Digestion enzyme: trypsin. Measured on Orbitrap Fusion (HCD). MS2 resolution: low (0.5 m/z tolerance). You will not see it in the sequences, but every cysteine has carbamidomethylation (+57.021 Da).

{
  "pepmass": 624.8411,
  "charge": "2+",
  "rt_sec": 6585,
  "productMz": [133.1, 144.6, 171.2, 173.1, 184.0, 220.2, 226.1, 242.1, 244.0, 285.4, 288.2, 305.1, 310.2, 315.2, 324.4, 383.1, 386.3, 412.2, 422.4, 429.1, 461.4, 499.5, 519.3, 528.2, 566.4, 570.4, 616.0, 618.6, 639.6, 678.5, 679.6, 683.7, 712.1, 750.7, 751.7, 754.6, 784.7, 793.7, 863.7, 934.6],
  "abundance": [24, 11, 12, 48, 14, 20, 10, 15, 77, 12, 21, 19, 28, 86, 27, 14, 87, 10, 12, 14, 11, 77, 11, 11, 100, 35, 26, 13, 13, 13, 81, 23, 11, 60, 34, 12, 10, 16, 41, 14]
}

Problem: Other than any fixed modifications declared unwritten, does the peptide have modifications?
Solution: Yes, as follows: carbamylation on the N-terminus.

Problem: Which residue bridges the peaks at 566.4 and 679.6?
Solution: Delta = 113.2; match: leucine or isoleucine (L/I) (residue mass 113.1).

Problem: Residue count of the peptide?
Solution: 11 residues long.

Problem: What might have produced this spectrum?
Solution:
#1 [+43.0058]-EAAALALPFFR: probable, 90%

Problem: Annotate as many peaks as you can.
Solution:
y4 566.4
b4 386.3
b3 315.2
y5 679.6
b2 244.0
b5 499.5
y6 750.7
b1 173.1
y7 863.7
b6 570.4
y6 isotope 751.7
p-H2O 2+ 616.0
b7 683.7
y8 934.6
b2-H2O 226.1

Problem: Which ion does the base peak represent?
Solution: The signal at m/z 566.4 is annotated y4: the last 4 residues (PFFR), charge 1+.

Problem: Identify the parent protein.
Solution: Putative inositol monophosphatase family protein (TK0001_5316, A0A2N9AX37), residues 41 to 51 (not unique: other genes encoding it, 2).

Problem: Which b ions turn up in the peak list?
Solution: b1, b2, b3, b4, b5, b6 and b7.